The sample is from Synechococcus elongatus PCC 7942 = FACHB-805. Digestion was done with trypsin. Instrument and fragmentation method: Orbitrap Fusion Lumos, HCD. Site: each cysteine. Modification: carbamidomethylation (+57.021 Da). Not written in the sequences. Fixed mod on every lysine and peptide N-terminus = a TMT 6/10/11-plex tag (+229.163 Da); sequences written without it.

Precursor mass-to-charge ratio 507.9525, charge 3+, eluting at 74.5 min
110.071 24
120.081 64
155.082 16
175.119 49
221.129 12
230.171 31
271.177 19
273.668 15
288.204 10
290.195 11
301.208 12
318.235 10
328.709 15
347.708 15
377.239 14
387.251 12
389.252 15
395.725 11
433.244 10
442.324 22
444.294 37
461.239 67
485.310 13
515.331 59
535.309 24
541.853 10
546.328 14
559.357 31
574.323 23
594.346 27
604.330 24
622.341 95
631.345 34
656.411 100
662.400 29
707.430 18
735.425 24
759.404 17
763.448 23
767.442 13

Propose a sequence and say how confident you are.
* ACIGQTFAGVIR (99%)

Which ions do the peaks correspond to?
175.12 [y1] | 288.20 [y2] | 444.29 [y4] | 515.33 [y5] | 662.40 [y6] | 763.45 [y7] | 301.21 [b1] | 461.24 [b2] | 574.32 [b3] | 631.35 [b4] | 759.40 [b5] | 271.18 [y2-NH3] | 433.24 [a2] | 546.33 [a3] | 120.08 [imm F] | 230.17 [intact tag]
Probable second peptide in the scan: FTGSLQPGITLR, charge 3, m/z 506.97; its peaks: 389.25 [y3] | 535.31 [b3] | 559.36 [y5] | 622.34 [b4] | 656.41 [y6] | 735.43 [b5]